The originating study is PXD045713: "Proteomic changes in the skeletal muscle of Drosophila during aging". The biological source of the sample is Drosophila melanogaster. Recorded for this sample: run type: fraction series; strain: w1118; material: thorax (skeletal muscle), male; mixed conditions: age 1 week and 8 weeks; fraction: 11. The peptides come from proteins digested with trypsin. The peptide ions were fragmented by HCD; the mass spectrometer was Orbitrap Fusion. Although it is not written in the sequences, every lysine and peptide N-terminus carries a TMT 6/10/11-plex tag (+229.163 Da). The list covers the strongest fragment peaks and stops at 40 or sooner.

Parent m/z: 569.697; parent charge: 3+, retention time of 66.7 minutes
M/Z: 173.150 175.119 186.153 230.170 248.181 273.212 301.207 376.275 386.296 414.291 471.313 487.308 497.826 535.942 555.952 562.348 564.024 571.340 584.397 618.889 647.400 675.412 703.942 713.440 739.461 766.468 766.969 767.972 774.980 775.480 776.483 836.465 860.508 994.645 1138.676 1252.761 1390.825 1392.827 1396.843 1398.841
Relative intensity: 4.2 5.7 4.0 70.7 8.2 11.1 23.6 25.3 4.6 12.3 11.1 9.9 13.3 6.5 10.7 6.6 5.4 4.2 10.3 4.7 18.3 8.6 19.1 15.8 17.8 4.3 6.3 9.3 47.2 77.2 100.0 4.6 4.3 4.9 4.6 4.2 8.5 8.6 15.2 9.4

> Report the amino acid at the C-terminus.
Lysine [K].

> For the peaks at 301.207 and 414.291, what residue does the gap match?
The residue mass of leucine or isoleucine (L/I) is 113.084, which matches the gap of 113.084.

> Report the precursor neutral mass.
1706.069 Da, the result of (m/z minus 1.00728) times 3.

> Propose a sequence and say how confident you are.
ALGLEFNKK
Probability: 0.99

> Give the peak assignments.
230.17 [intact tag] | 273.21 [a1] | 301.21 [b1] | 376.28 [y1] | 386.30 [a2] | 414.29 [b2] | 471.31 [b3] | 497.83 [y4^2] | 562.35 [y5^2] | 564.02 [prec-17^3] | 584.40 [b4] | 618.89 [y6^2] | 647.40 [y7^2] | 703.94 [y8^2] | 713.44 [b5] | 860.51 [b6] | 994.65 [y4]

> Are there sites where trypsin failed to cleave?
It contains 1, located after K8.